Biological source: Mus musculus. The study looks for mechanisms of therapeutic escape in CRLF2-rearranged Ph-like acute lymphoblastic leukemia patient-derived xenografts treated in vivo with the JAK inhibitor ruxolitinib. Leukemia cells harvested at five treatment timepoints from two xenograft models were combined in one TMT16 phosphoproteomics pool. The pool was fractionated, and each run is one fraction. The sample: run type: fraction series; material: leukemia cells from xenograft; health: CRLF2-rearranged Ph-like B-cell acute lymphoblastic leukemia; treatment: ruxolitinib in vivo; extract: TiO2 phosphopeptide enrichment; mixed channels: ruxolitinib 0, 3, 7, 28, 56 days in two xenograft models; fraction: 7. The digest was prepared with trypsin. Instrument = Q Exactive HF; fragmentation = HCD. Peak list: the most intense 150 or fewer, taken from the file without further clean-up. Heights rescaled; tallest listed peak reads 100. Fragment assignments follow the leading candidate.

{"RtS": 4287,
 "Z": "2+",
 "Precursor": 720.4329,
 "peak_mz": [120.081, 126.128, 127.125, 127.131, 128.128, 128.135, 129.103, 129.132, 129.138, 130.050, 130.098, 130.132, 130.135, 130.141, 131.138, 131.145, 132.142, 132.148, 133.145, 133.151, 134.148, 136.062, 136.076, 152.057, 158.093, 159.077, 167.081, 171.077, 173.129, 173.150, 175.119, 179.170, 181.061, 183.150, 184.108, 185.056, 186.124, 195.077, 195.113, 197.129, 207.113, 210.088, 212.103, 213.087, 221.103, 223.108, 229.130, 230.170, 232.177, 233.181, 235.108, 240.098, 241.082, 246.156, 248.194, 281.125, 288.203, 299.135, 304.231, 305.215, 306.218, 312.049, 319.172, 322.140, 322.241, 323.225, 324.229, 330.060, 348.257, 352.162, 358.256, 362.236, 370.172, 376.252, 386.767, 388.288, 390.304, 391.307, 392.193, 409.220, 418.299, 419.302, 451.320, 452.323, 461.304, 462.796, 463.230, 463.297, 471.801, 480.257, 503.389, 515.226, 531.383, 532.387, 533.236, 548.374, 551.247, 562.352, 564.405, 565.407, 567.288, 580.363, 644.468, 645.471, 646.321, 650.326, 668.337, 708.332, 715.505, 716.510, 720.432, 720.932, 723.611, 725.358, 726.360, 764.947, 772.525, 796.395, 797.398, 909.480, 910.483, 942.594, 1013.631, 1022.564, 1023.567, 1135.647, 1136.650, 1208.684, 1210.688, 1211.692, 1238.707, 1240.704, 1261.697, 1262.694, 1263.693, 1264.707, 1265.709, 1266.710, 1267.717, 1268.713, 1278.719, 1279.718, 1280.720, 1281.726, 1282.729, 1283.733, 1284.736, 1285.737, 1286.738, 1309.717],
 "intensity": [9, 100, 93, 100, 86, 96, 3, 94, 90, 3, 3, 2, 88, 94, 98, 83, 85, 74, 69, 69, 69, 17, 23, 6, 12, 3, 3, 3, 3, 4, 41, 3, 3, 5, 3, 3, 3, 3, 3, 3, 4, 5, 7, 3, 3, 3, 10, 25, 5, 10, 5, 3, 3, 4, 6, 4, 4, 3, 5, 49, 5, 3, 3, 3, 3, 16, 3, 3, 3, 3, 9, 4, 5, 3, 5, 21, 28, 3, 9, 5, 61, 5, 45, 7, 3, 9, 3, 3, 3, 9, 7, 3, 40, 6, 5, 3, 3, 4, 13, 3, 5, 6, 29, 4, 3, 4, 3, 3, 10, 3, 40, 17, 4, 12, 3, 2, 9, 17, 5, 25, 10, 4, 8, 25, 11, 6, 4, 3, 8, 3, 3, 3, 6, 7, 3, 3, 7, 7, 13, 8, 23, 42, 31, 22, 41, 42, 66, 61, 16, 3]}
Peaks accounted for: 175.119 y1 +R, 246.156 y2 +A, 409.220 y3 +Y, 480.257 y4 +A, 567.288 y5 +S, 668.337 y6 +T, 725.358 y7 +G, 796.395 y8 +A, 909.480 y9 +I, 1022.564 y10 +I, 418.299 b1 +(+304.21)-L, 531.383 b2 +I, 644.468 b3 +I, 715.505 b4 +A, 772.525 b5 +G, 158.093 y1-NH3, 229.130 y2-NH3, 392.193 y3-NH3, 463.230 y4-NH3, 650.326 y6-H2O, 708.332 y7-NH3, 942.594 b7-H2O, 1013.631 b8-H2O, 390.304 a1, 503.389 a2, 720.432 p^2+, 322.140 internal SAY, 136.076 immonium Y, 305.215 intact tag, 126.128 tag reporter, 127.125 tag reporter, 127.131 tag reporter, 128.128 tag reporter, 128.135 tag reporter, 129.132 tag reporter, 129.138 tag reporter, 130.132 tag reporter, 130.135 tag reporter, 130.141 tag reporter, 131.138 tag reporter, 131.145 tag reporter, 132.142 tag reporter, 132.148 tag reporter, 133.145 tag reporter, 133.151 tag reporter, 134.148 tag reporter, 306.218 intact tag iso1, 391.307 a1 iso1, 419.302 b1 iso1, 532.387 b2 iso1, 645.471 b3 iso1, 716.510 b4 iso1, 720.932 p^2+ iso1, 726.360 y7 iso1, 797.398 y8 iso1, 910.483 y9 iso1, 1023.567 y10 iso1
Best match: (+304.21)-LIIAGTSAYAR (99%)
Formula: C59[13C]7H111N15[15N]2O18; Calculated mass: 1438.8469 Da; Precursor mass error: +3.0 ppm; Explained intensity: 71%; Protein's organism: Mus musculus; Precursor neutral mass: 1438.851 Da; Order not fixed by the main ion series: none